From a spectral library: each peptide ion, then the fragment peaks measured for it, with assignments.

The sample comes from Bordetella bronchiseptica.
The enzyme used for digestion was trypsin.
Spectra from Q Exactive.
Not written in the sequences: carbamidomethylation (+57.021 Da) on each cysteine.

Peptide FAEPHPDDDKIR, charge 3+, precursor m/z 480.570
101.072 / 32
102.055 / 48 [imm E]
103.055 / 65
110.072 / 414 [imm H]
115.087 / 24
120.081 / 1000 [imm F]
129.103 / 80
130.087 / 57
136.076 / 94
143.118 / 57
147.113 / 60
155.081 / 22
158.093 / 39 [y1-NH3]
162.103 / 26
166.061 / 127
171.113 / 34
173.092 / 52 [int AE-CO]
175.119 / 183 [y1]
191.082 / 38
191.118 / 159 [a2]
197.129 / 96
199.181 / 50
201.088 / 26 [int AE]
207.125 / 107 [int PH-CO]
209.105 / 69
210.026 / 32
215.139 / 301
219.113 / 73 [b2]
225.123 / 39
226.118 / 30
229.131 / 23
235.119 / 273 [int PH]
241.119 / 20
243.134 / 128
288.203 / 24 [y2]
296.197 / 26
301.129 / 29
308.173 / 43
317.193 / 61
324.192 / 52
346.151 / 35 [int EPH-H2O]
354.157 / 31
364.162 / 22 [int EPH]
416.298 / 58 [y3]
429.721 / 28 [y7++]
446.236 / 65
476.264 / 31
487.300 / 22
498.251 / 49 [y8++]
531.328 / 44 [y4]
546.775 / 49 [y9++]
547.284 / 194
584.353 / 141
600.310 / 39
602.294 / 40 [y10-H2O++]
618.321 / 297
646.351 / 54 [y5]
646.820 / 26 [y11++]
717.391 / 181
734.365 / 34
761.380 / 37 [y6]
841.411 / 21 [y7-NH3]
858.432 / 402 [y7]
995.489 / 23 [y8]
Est. probability: 99%

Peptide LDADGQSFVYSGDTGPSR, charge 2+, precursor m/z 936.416
101.071 / 161 [imm Q]
104.405 / 159
104.411 / 329
110.071 / 206
120.081 / 317 [imm F]
129.102 / 474
136.075 / 259 [imm Y]
143.043 / 109
143.117 / 207
175.118 / 471 [y1]
183.113 / 143
183.837 / 102
186.087 / 190 [int GQ]
187.071 / 171 [int DA]
187.144 / 229
201.121 / 229 [a2]
229.118 / 493 [b2]
301.112 / 125 [int DGQ]
302.096 / 124 [int DAD]
342.175 / 151 [y3-NH3]
359.120 / 122 [int DADG]
359.197 / 116
415.182 / 210 [b4]
416.224 / 214 [y4]
417.647 / 224
517.272 / 563 [y5]
632.303 / 161 [y6]
689.314 / 158 [y7]
711.538 / 109
776.351 / 428 [y8]
872.396 / 236
931.515 / 124
939.414 / 1000 [y9]
1038.483 / 669 [y10]
1133.623 / 141
1185.549 / 364 [y11]
1272.580 / 542 [y12]
1457.669 / 159 [y14]
1511.125 / 123
1848.336 / 110
Est. probability: 90%

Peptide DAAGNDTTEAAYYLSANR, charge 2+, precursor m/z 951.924
101.071 / 100 [int AG-CO]
104.362 / 110
110.071 / 150
115.086 / 75 [int AA-CO]
120.081 / 184
129.066 / 115 [int AG]
129.102 / 185
136.076 / 276 [imm Y]
141.066 / 93
143.081 / 81 [int AA]
158.092 / 119 [y1-NH3]
159.076 / 554 [a2]
172.072 / 105 [int GN]
175.119 / 580 [y1]
185.091 / 89
187.071 / 1000 [b2]
201.122 / 90 [int LS]
213.086 / 159
217.082 / 104 [int DT]
226.118 / 101
228.096 / 107
229.118 / 115
230.076 / 98 [int ND]
239.066 / 119
240.135 / 86
243.108 / 119 [int AGN]
244.092 / 96
258.108 / 435 [b3]
272.134 / 107 [y2-NH3]
272.171 / 102
274.186 / 128
284.124 / 108
287.098 / 146 [int GND]
289.162 / 228 [y2]
300.155 / 92
314.139 / 85
315.130 / 159 [b4]
341.106 / 104
353.109 / 117
358.133 / 216 [int AGND]
360.197 / 272 [y3]
384.149 / 80
412.146 / 81 [b5-NH3]
424.141 / 81
429.170 / 121 [b5]
447.231 / 870 [y4]
459.184 / 95
544.197 / 106 [b6]
560.316 / 496 [y5]
628.219 / 88 [b7-NH3]
706.351 / 75 [y6-NH3]
723.377 / 820 [y6]
745.344 / 82
886.441 / 802 [y7]
957.478 / 681 [y8]
1028.517 / 790 [y9]
1157.558 / 509 [y10]
1258.606 / 616 [y11]
1359.662 / 374 [y12]
1361.753 / 130
1474.678 / 204 [y13]
1589.697 / 99
1645.718 / 116
1646.751 / 76
Est. probability: 99%